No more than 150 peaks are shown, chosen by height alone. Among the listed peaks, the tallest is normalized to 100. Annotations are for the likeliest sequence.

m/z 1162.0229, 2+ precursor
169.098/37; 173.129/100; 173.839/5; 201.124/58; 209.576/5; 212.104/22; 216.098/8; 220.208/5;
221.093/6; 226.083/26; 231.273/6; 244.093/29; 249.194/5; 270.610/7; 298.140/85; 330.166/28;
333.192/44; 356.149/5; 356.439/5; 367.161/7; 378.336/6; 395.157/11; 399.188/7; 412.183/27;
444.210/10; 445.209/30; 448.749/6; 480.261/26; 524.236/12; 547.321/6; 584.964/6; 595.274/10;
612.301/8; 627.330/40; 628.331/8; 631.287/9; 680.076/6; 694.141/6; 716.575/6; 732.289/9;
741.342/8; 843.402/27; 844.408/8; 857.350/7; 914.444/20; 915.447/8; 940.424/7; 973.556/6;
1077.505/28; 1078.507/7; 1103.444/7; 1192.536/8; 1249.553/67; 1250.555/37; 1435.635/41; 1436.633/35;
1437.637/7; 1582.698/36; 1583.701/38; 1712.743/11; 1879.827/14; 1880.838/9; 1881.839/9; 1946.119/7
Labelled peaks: a2 (173.129), int PAE (298.140), y10 (1249.553), b2 (201.124), y2 (333.192), y11 (1435.635), y4 (627.330), y12 isotope (1583.701), int PA (169.098), y10 isotope (1250.555), y12 (1582.698), y11 isotope (1436.633), int PAEF (445.209), int EN (244.093), b3 (330.166), y8 (1077.505), int ENPA (412.183), y6 (843.402), y3 (480.261), int EN-H2O (226.083), int NP (212.104), y7 (914.444), y15 (1879.827), b5-NH3 (524.236), b6-NH3 (595.274), b4 (444.210), y15 2nd isotope (1881.839), y15 isotope (1880.838), int PAEFW (631.287), y7 isotope (915.447), b6 (612.301), y4 isotope (628.331), y6 isotope (844.408), int EN-CO (216.098), b7 (741.342), y9 (1192.536), y11 2nd isotope (1437.637), y8 isotope (1078.507), y15++ (940.424)
Proposed peptides:
* SIENPAEFWGDYASEFFWK: 0.99
Mods: none
Theoretical neutral mass: 2322.0269 Da
Precursor mass error: +1.8 ppm
Intensity explained: 86%
Order not fixed by the main ion series: S1-I2, P5-A6, S14-E15, W18-K19

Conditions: The sample was digested using trypsin. The measurements were made on Q Exactive.